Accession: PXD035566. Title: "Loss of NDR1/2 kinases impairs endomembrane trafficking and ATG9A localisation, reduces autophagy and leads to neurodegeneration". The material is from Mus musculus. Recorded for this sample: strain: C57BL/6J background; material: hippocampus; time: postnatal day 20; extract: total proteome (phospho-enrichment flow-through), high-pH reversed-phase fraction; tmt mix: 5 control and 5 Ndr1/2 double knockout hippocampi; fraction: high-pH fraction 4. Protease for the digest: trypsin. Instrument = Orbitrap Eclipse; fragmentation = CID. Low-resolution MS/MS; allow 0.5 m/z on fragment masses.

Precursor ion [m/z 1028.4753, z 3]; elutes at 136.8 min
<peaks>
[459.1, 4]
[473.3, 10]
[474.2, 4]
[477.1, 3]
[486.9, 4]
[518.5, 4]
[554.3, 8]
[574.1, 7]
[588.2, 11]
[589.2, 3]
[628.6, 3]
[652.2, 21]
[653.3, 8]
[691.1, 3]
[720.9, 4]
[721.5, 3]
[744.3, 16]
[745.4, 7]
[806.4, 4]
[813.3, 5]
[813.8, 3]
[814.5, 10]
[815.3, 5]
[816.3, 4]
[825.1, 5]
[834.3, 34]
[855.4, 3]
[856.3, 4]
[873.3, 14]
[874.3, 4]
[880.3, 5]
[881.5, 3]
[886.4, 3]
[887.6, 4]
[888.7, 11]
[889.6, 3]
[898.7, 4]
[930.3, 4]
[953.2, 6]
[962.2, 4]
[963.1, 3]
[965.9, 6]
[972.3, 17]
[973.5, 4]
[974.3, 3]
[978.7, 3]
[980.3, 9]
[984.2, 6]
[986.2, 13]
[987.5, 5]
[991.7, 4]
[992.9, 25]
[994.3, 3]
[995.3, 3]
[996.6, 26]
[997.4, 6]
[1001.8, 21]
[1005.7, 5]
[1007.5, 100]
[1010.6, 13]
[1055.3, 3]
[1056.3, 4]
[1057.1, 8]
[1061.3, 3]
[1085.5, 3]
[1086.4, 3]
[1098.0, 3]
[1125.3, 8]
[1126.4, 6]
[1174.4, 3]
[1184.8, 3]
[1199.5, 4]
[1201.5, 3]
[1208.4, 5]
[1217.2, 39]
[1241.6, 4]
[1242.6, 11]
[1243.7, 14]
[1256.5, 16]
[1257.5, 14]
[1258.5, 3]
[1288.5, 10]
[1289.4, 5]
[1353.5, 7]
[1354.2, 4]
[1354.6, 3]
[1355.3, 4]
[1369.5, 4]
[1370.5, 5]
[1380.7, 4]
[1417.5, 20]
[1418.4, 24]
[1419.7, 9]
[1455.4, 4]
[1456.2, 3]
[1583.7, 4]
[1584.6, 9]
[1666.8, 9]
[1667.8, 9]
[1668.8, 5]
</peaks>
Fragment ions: [(459.1, "y3 +FHR"), (574.1, "y4 +D"), (744.3, "y6 +GL"), (873.3, "y7 +E"), (1085.5, "y9 +LV"), (1256.5, "y11 +GN"), (720.9, "y13++ +AL"), (1666.8, "y15 +PE"), (834.3, "y15++"), (1007.5, "y18++ +AFE"), (1354.2, "y24++"), (652.2, "b3 +(tmt)-M(ox)C(cam)D"), (806.4, "b5 +PG"), (1288.5, "b9"), (1417.5, "b10 +E"), (855.4, "y7-H2O"), (856.3, "y7-NH3"), (972.3, "y8 or y17++"), (653.3, "b3 M+1"), (745.4, "y6 M+1"), (874.3, "y7 M+1"), (1257.5, "y11 M+1"), (1289.4, "b9 M+1"), (1667.8, "y15 M+1")]
Rank 1: (tmt)-M(ox)C(cam)DPGM(diox)TAFEPEALGNLVEGLDFHR
Conf.: likely
Observed mass: 3082.404 Da